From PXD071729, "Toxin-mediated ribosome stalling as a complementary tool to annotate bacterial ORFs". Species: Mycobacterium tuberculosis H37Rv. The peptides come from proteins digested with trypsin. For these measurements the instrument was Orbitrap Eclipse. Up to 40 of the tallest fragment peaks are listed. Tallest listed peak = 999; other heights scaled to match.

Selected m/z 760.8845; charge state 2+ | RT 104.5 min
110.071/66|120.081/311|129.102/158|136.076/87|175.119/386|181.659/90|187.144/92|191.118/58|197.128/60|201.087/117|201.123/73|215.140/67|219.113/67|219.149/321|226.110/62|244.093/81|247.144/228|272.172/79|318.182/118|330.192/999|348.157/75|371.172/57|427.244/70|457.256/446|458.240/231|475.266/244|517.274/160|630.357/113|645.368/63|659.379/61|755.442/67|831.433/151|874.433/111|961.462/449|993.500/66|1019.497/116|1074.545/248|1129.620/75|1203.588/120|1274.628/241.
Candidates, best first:
#1 VFAELSDEIGGIDR | 0.99
Calculated mass: 1519.7518 Da
Mass error: +1.7 ppm
Protein match: Uncharacterized oxidoreductase Rv0945 (Rv0945, P9WGR7)
Position in protein: 76-89
Taxon: Mycobacterium tuberculosis
Observed mass: 1519.754 Da
Fragment annotation: 175.119 (y1), 517.274 (y5), 630.357 (y6), 874.433 (y8), 961.462 (y9), 1074.545 (y10), 1203.588 (y11), 1274.628 (y12), 247.144 (b2), 318.182 (b3), 219.149 (a2), 191.118 (int. FA-CO), 201.087 (int. AE), 201.123 (int. LS), 219.113 (int. FA), 348.157 (int. FAE), 120.081 (imm(F))
Probably co-isolated: DAGMEVC(cam)C(cam)GGILGMGETLQQR [z=3] - 244.093 (b3), 645.368 (y5), 831.433 (y7), 1019.497 (y9)